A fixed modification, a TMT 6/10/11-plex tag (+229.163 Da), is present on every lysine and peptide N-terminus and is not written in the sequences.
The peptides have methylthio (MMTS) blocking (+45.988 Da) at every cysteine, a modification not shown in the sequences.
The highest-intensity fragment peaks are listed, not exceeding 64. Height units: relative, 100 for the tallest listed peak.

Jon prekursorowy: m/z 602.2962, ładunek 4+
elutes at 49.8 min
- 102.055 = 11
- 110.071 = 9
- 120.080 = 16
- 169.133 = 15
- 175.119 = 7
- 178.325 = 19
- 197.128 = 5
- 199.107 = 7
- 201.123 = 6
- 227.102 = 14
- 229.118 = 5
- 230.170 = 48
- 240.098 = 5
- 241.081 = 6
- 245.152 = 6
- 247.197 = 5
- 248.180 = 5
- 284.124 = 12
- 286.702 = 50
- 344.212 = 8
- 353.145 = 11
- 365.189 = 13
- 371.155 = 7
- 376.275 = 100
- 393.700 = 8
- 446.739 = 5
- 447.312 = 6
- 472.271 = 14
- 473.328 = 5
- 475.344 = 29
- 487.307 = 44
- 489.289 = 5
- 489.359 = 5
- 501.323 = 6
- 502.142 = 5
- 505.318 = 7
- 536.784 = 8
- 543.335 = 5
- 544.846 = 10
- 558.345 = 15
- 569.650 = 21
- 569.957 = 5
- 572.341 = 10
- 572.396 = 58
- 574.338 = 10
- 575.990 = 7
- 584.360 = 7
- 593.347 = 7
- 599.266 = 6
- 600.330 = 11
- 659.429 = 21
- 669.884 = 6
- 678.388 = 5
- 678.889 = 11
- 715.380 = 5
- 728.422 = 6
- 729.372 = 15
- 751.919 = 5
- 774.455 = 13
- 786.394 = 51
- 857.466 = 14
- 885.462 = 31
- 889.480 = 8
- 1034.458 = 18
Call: NQQEGVCPEGSIDN[+0.9840]SPVK (high)
Modified residues: deamidation on N14
Formula: C94[13C]8H166N24[15N]2O36S2
Calculated mass: 2405.1609 Da
Error: -2.1 ppm
Cleavages seen: 13 of 17
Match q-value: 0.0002
Protein match: Serotransferrin (Tf, Q921I1)
Protein positions: 344-361
Protein's organism: Mus musculus
Measured neutral mass: 2405.156 Da
Order taken from the database: P8-I12
Annotation: 376.275 (y1) | 572.396 (y3) | 786.394 (b5) | 286.702 (y3(2+)) | 230.170 (tag ion) | 885.462 (b6) | 475.344 (y2) | 659.429 (y4) | 1034.458 (b7) | 729.372 (b4) | 169.133 (internal-PV-28) | 227.102 (internal-PE) | 472.271 (b2) | 857.466 (a6) | 774.455 (y5) | 284.124 (internal-PEG) | 600.330 (b3) | 102.055 (E immonium) | 536.784 (y8-17(2+)) | 344.212 (b1) | 889.480 (y6) | 199.107 (internal-PE-28) | 371.155 (internal-PEGS) | 201.123 (internal-SI) | 599.266 (internal-PEGSID) | 197.128 (internal-PV) | 229.118 (internal-ID)

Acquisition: The analysed material came from Mus musculus. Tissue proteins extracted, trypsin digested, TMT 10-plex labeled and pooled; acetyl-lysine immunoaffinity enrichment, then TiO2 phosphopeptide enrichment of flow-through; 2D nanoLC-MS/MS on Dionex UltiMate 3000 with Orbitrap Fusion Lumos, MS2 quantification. The sample: strain: C57BL/6J; material: quadriceps muscle; extract: TiO2 phosphopeptide enrichment (acetyl-lysine flow-through); sex: female; mixed groups: young, aged, aged + Corylin, pooled reference. Peptides were generated by digestion with trypsin. For these measurements the instrument was Orbitrap Fusion Lumos.